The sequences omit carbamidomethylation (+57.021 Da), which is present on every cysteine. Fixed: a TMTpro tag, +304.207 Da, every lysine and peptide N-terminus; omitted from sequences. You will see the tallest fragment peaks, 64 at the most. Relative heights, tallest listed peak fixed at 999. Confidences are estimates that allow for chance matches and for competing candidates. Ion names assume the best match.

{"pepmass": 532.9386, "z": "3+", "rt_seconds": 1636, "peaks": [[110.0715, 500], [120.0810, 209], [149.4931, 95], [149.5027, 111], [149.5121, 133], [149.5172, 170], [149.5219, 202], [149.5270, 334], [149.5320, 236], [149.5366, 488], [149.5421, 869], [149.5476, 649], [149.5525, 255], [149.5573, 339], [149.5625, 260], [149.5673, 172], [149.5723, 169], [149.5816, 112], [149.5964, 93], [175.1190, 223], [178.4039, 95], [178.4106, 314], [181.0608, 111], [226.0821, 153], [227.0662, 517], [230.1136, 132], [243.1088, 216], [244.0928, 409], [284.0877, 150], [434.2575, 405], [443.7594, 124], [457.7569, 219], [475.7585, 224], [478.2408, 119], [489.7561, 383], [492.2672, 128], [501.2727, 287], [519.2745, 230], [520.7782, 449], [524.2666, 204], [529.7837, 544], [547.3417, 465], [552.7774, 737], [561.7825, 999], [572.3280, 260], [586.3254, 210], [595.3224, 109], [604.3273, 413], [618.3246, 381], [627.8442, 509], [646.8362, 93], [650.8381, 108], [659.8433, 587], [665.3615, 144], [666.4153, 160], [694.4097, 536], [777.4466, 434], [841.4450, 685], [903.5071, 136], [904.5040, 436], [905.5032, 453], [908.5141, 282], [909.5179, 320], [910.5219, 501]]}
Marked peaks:
- 434.2575: b1 +E
- 547.3417: b2 +I
- 694.4097: b3 +F
- 841.4450: b4 +M[+15.9949]
- 489.7561: b5^2 +H
- 561.7825: b7^2 +SG
- 618.3246: b8^2 +L
- 243.1088: y2-18
- 244.0928: y2-17
- 777.4466: b4-64
- 524.2666: b6-18^2
- 552.7774: b7-18^2
- 659.8433: b9-18^2
- 666.4153: a3
- 110.0715: imm H
- 120.0810: imm F
Match: EIFM[+15.9949]HSGLTQN (99%)
Mods: oxidation on M4
Precursor mass error: +0.1 ppm
Intensity explained: 37%
Bond coverage: 7 of 10
Species: Homo sapiens
Measured neutral mass: 1595.794 Da
Cleavage: one end was not made by the enzyme
Order taken from the database: S6-G7, T9-N11

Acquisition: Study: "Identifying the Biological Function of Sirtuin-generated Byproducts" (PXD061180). Species of origin: Homo sapiens. Conditions of this sample: strain: HCT116; material: cell lysate; extract: soluble fraction after 48-58 °C heat gradient; multiplexed treatments: water control, O-acetyl-ADP-ribose, ADP-ribose, nicotinamide, NAD, AMP (1 mM each). Proteolytic enzyme: trypsin. The spectra come from Orbitrap Fusion Lumos, and fragmentation was by HCD.